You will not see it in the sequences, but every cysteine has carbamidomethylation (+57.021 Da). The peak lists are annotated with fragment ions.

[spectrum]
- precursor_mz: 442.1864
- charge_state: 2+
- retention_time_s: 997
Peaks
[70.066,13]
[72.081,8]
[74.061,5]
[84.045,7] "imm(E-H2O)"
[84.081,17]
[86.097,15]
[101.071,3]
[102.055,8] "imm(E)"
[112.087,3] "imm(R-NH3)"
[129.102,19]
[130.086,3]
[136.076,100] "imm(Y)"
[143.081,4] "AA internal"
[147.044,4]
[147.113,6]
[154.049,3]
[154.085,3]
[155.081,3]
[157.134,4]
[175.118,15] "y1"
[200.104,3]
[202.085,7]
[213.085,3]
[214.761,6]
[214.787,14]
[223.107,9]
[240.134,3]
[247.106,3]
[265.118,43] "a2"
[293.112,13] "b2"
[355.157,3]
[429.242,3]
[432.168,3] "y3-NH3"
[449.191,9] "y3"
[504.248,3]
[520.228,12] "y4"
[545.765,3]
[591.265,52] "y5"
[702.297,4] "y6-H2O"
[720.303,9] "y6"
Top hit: YEAACNR, 0.90
Modifications: only the fixed ones | Molecular formula: C35H54N12O13S | Calculated monoisotopic mass: 882.3654 Da | Error: -8.1 ppm | Cleavages seen: 5 of 6 | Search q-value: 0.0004 | Source protein: Integrin-linked kinase-associated serine/threonine phosphatase 2C (ILKAP, Q9H0C8) | Measured neutral mass: 882.358 Da

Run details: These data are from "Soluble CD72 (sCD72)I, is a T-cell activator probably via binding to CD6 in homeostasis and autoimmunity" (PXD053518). The sample originates from Homo sapiens. The study looks for the receptor of soluble CD72 on activated human CD4+ T cells. V5-tagged sCD72 was cross-linked to activated CD4+ T cells from healthy donors, pulled down with anti-V5 beads, and compared with a control pull-down by in-gel digestion and LC-MS/MS. The sample: material: activated CD4+ T cells; clinical group: healthy; extract: anti-V5 immunoprecipitation, in-gel tryptic digest. Digestion was done with trypsin. Spectra from Q Exactive HF, fragmentation method HCD.